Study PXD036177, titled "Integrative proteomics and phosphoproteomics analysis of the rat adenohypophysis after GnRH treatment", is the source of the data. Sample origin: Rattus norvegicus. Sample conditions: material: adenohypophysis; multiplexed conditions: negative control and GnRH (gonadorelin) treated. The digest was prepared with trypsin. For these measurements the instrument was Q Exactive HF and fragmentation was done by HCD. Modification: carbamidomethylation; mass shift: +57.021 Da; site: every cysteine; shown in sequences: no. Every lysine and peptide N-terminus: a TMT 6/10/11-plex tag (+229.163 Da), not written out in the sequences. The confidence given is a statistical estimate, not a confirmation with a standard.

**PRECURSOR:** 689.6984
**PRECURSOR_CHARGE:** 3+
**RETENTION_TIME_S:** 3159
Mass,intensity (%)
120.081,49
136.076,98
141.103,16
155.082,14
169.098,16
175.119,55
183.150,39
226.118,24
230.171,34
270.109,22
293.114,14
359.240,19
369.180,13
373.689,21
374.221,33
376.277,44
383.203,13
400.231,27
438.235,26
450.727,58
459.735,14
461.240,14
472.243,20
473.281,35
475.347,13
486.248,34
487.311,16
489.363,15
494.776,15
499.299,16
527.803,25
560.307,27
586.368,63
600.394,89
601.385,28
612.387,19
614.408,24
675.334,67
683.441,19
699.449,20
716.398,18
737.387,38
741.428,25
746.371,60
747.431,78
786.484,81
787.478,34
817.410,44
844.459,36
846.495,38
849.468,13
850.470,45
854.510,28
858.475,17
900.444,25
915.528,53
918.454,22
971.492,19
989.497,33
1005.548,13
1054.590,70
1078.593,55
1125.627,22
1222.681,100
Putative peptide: CAVDAATAYESILNAIR
Match probability: 99%
Close rivals: nothing close
Mods: only the fixed ones
Chemical formula: C86[13C]4H148N23[15N]O29S
Theoretical neutral mass: 2066.0669 Da
Precursor mass error: +3.1 ppm
Cleavages seen: 14 of 16
Protein match: Laminin subunit alpha 3 (Lama3, A0A1B0GWM3)
Location: 2170-2186
Precursor neutral mass: 2066.073 Da
Annotated peaks: {"y1": 175.119, "y3": 359.240, "y4": 473.281, "y5": 586.368, "y6": 699.449, "y7": 786.484, "y8": 915.528, "y9": 1078.593, "b2": 461.240, "b3": 560.307, "b4": 675.334, "b5": 746.371, "b6": 817.410, "b7": 918.454, "b8": 989.497, "b7-H2O": 900.444, "b8-H2O": 971.492, "immonium Y": 136.076, "cleaved tag": 230.171}
Probably co-isolated: LSGIM[Oxidation]VPAPIQDLEALR [z=3] - b3 487.311, b4 600.394, y6 716.398, b5 747.431, y7 844.459, b6 846.495, y9 1054.590, y10 1125.627, y11 1222.681